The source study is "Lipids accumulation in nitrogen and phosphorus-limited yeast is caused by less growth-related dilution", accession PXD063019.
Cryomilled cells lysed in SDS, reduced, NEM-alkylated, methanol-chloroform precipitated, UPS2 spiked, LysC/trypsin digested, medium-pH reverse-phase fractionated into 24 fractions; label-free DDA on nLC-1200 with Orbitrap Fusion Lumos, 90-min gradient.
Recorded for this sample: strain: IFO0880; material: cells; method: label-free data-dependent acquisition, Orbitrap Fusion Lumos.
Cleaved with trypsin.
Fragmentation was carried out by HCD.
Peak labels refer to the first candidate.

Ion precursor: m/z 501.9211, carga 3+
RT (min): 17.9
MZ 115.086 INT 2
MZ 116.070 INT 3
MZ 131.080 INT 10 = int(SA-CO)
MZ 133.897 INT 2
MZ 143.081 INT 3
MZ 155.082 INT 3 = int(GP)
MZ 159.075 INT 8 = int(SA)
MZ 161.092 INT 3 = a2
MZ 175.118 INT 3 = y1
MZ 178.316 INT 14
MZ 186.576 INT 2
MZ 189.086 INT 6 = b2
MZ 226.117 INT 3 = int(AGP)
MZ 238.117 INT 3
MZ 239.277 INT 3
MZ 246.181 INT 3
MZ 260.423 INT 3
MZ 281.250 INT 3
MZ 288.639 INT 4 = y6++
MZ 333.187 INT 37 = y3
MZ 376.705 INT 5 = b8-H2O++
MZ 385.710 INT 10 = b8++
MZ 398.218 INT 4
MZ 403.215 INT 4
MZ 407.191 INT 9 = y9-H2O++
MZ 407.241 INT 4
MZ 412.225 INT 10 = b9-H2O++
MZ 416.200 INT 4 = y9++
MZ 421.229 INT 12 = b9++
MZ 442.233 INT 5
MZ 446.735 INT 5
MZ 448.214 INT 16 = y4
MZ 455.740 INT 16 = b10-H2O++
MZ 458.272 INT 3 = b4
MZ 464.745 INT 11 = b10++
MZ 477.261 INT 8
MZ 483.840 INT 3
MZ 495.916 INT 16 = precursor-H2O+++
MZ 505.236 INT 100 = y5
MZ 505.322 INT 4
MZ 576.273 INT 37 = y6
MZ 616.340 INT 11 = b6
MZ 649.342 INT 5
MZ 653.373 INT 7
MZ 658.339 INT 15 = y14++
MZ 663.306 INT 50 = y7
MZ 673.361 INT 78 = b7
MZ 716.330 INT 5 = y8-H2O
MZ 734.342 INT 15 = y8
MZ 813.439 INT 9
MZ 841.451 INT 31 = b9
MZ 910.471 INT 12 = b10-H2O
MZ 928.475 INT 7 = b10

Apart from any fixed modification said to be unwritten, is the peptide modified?
Affirmative: deamidation on N13.

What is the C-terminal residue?
Arginine, symbol R.

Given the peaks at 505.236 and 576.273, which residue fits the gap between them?
Subtraction gives 71.037, which matches the residue mass of alanine (A) (71.037).

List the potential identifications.
1. STLRSAGPASAGN(deam)SAR	very strong, 99%

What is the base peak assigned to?
m/z 505.236 is due to y5, that is, the last 5 residues (GNSAR), charge 1+.

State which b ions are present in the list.
b2, b4, b6, b7, b8, b9 and b10.